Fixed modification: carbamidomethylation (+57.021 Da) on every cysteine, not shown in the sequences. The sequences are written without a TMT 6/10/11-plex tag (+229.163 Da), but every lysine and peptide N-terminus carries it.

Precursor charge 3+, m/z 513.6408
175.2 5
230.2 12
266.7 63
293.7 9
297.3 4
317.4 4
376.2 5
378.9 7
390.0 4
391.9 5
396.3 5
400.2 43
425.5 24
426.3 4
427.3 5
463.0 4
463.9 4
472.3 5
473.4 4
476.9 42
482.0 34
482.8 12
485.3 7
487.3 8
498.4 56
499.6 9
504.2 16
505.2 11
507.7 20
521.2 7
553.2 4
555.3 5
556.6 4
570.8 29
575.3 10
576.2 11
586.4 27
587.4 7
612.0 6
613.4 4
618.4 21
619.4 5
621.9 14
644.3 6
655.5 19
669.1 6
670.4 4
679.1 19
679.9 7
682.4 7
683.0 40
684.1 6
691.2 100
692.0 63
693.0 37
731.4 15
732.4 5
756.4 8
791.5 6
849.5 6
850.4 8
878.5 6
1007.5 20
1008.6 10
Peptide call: SLGMIFEKR (confidence 99%)
Calculated monoisotopic mass: 1537.9056 Da; Error: -3.3 ppm; Intensity explained: 25%; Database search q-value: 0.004; Source protein: Ornithine transcarbamylase, mitochondrial (Otc, P00481); Measured neutral mass: 1537.901 Da
Interpreted peaks: 175.2 [y1], 266.7 [y2(2+)], 487.3 [b3], 504.2 [b7(2+)], 507.7 [precursor-18(3+)], 555.3 [y7(2+)], 612.0 [y8(2+)], 618.4 [b4], 619.4 [b4 iso1], 683.0 [b8(2+)], 731.4 [b5], 732.4 [b5 iso1], 878.5 [b6], 1007.5 [b7], 1008.6 [b7 iso1]

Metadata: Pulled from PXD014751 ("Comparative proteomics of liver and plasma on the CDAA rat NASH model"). The analysed material came from Rattus norvegicus. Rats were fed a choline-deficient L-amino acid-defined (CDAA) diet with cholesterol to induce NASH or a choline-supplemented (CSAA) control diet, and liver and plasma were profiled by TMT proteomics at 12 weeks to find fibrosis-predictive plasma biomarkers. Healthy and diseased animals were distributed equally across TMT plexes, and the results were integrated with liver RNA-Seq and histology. Sample conditions: strain: Han Wistar (RjHan:WI); time: 12 weeks on diet; diet: CDAA and CSAA animals mixed in one TMT plex. Digestion was done with trypsin. Data were collected with CID fragmentation on Orbitrap Fusion Lumos. The fragment scans are low resolution (about ±0.5 m/z).